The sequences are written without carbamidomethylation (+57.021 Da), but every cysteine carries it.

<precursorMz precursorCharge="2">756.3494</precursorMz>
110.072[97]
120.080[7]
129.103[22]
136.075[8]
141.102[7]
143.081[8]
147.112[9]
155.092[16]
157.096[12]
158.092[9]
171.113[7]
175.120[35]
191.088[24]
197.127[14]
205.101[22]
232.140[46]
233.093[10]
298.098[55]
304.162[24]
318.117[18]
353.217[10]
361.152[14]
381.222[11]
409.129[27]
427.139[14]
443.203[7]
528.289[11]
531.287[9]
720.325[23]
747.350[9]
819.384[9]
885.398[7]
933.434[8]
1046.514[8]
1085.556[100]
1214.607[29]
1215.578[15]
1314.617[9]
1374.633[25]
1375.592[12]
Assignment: HCEPSQLEALDGR
Confidence: almost certain, 99%
Elemental formula: C61H98N20O23S
Theoretical neutral mass: 1510.6834 Da
Precursor mass error: +0.5 ppm
Intensity explained: 56%
Bonds covered: 6 of 12
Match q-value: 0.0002
Protein match: Anaerobic glycerol-3-phosphate dehydrogenase subunit C (glpC, A0ABY3YT75)
Location: 313-325
Observed mass: 1510.684 Da
Order taken from the database: P4-E8, A9-D11
Interpreted peaks: y1 +R 175.12; y2 +G 232.14; y5 +ALD 531.29; y10 1085.56; y11 +E 1214.61; y12 +C 1374.63; b2 +HC 298.10; b3 +E 427.14; y1-NH3 158.09; b3-H2O 409.13; parent-H2O(2+) 747.35; imm(H) 110.07

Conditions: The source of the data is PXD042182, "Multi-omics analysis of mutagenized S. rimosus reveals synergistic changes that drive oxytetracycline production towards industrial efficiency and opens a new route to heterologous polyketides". Derived from Streptomyces rimosus subsp. rimosus. Digested with trypsin. The peptides were measured on Q Exactive HF. Fragment peaks have been charge-reduced to 1+ wherever their charge could be determined.